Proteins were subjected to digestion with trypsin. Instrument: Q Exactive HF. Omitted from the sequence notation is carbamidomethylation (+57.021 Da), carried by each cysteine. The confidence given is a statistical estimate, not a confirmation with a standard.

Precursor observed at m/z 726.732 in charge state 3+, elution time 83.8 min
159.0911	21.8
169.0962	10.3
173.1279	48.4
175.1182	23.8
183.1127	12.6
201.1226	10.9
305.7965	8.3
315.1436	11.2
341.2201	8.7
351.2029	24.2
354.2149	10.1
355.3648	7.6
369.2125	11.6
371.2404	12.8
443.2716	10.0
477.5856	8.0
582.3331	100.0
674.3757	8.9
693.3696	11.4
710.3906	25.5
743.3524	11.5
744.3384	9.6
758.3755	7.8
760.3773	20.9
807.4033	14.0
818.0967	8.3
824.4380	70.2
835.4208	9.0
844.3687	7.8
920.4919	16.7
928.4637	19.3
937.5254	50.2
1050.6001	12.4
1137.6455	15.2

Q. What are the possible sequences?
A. LAWQNFPALSILNQPNPVR (99%)

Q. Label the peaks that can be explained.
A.
159.0911,imm W
169.0962,internal PA
173.1279,internal LS-CO
175.1182,y_1
183.1127,internal LS-H2O
201.1226,internal LS
315.1436,internal WQ
341.2201,internal ILN
354.2149,y_3-NH3
369.2125,internal PALS
371.2404,y_3
582.3331,y_5
693.3696,y_6-NH3
710.3906,y_6
743.3524,b_6-NH3
760.3773,b_6
807.4033,y_7-NH3
824.4380,y_7
920.4919,y_8-NH3
928.4637,b_8
937.5254,y_8
1050.6001,y_9
1137.6455,y_10

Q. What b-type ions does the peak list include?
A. b6 and b8.

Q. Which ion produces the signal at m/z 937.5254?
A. The signal at m/z 937.5254 corresponds to y_8, namely the last 8 residues (LNQPNPVR), charge 1+.